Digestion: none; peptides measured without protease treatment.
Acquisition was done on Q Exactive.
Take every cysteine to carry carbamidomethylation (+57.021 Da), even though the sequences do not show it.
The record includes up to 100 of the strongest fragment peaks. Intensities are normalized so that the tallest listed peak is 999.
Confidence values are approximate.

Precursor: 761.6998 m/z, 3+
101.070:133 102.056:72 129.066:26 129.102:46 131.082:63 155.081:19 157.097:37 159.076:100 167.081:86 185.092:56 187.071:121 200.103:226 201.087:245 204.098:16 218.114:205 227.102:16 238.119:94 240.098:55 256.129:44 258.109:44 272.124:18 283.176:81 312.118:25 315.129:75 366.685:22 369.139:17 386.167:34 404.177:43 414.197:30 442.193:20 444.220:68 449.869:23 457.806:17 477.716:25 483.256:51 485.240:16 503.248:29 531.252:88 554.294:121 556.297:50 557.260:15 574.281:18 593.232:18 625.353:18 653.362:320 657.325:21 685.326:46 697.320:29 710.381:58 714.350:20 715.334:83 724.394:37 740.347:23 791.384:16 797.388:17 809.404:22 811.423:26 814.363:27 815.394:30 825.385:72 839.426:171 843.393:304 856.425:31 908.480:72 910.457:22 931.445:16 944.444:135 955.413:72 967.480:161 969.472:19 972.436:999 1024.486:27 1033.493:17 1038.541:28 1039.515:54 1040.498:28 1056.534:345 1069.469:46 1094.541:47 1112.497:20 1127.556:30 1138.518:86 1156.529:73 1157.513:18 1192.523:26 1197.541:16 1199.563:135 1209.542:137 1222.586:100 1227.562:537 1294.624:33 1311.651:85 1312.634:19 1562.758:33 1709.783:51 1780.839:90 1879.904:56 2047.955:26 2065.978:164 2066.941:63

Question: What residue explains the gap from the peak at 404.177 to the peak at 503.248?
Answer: A residue mass of 99.068, that of valine (V), matches the observed gap of 99.071.

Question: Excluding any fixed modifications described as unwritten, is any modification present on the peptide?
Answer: Modifications to report: none.

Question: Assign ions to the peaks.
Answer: 218.114 y2 +QA | 404.177 y4 +GE | 503.248 y5 +V | 574.281 y6 +A | 1056.534 y11 | 1127.556 y12 +A | 1311.651 y14 +PS | 159.076 b2 +SA | 444.220 b4 +ER | 531.252 b5 +S | 715.334 b7 +PS | 843.393 b8 +Q | 972.436 b9 +E | 1156.529 b11 +PS | 1227.562 b12 +A | 1780.839 b18 | 1879.904 b19 +V | 2065.978 b21 +GE | 1033.493 b21++ | 200.103 y2-H2O | 201.087 y2-NH3 | 386.167 y4-H2O | 485.240 y5-H2O | 557.260 y6-NH3 | 1039.515 y11-NH3 | 1294.624 y14-NH3 | 697.320 b7-H2O | 825.385 b8-H2O | 955.413 b9-NH3 | 477.716 b9-H2O++ | 1138.518 b11-H2O | 1209.542 b12-H2O | 1562.758 b16-H2O | 931.445 b19-H2O++ | 2047.955 b21-H2O | 1024.486 b21-H2O++ | 131.082 a2 | 944.444 a9 | 1199.563 a12 | 129.102 internal VG-CO | 155.081 internal PG | 157.097 internal VG | 167.081 internal SP-H2O | 185.092 internal SP | 187.071 internal GE | 227.102 internal EP | 238.119 internal PSA-H2O | 240.098 internal QE-H2O | 256.129 internal PSA | 258.109 internal QE | 272.124 internal SPS | 283.176 internal PGK | 315.129 internal GEQ | 414.197 internal VGEQ | 442.193 internal PSQE | 483.256 internal PGKAE | 554.294 internal PGKAEA | 101.070 immonium Q | 102.056 immonium E

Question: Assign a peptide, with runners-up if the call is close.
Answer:
1. SAERSPSQEPSAPGKAEAVGEQA: 0.99

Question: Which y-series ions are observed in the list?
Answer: y2, y4, y5, y6, y11, y12 and y14.

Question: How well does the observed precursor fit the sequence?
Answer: Calculation gives m/z 761.6998, hence an error of 0.0 ppm.

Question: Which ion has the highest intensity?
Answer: It is b9 at m/z 972.436: the first 9 residues (SAERSPSQE), charge 1+.